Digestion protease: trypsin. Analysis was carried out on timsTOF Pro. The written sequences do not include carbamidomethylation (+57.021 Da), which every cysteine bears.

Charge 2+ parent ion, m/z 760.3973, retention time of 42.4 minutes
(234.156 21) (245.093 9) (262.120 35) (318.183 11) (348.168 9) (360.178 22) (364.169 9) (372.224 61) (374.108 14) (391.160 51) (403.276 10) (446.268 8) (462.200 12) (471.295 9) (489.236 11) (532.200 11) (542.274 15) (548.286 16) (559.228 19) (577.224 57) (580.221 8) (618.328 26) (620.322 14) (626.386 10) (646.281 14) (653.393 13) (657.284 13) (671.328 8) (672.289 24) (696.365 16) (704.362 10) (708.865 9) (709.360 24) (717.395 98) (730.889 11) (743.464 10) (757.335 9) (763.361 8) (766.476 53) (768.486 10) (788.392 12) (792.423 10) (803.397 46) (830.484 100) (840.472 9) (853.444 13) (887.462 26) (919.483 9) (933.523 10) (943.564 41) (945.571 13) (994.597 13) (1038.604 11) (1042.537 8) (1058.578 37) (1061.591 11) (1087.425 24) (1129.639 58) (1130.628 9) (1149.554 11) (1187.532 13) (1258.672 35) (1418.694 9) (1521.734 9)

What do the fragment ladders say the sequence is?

The precursor's neutral mass is 1518.780 Da, given m/z 760.3973 and charge 2+.

y ladder, read from the C-terminal end, beginning with water plus a proton (19.018):
y? 372.224: +353.206 = residues not identified by this step
y? 471.295: +99.071 = V
y? 618.328: +147.033 = M(+15.99)
y? 717.395: +99.067 = V
y? 830.484: +113.089 = L/I
y? 943.564: +113.080 = L/I
y? 1058.578: +115.014 = D
y? 1258.672: +200.094 = a gap that could be A + E
How far from the last y ion to MH+? 261.12 = a gap that could be F + N

From the N-terminus, the b series, with one proton (1.007) as its origin:
b2 262.120: +261.113 = a gap that could be F + N
b3 391.160: +129.040 = E
b4 462.200: +71.040 = A
b5 577.224: +115.024 = D
b7 803.397: +226.173 = tentatively L/I + L/I

These singly charged ions give only part of the sequence: <261.113>EADLLVM[Oxidation]V<353.206>. L is written for L/I.

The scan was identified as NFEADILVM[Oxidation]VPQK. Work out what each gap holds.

261.113 Da is NF, whose residues add up to 261.111.
353.206 Da is PQK, whose residues add up to 353.206.
Its calculated mass is 1518.775 Da, and the precursor gives 1518.780.

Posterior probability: 0.99
Peak assignments: [(372.224, "y3"), (471.295, "y4"), (618.328, "y5"), (717.395, "y6"), (830.484, "y7"), (943.564, "y8"), (1058.578, "y9"), (1129.639, "y10"), (1258.672, "y11"), (262.120, "b2"), (391.160, "b3"), (462.200, "b4"), (577.224, "b5"), (803.397, "b7"), (994.597, "y9-CH4SO"), (245.093, "b2-NH3"), (672.289, "b6-H2O")]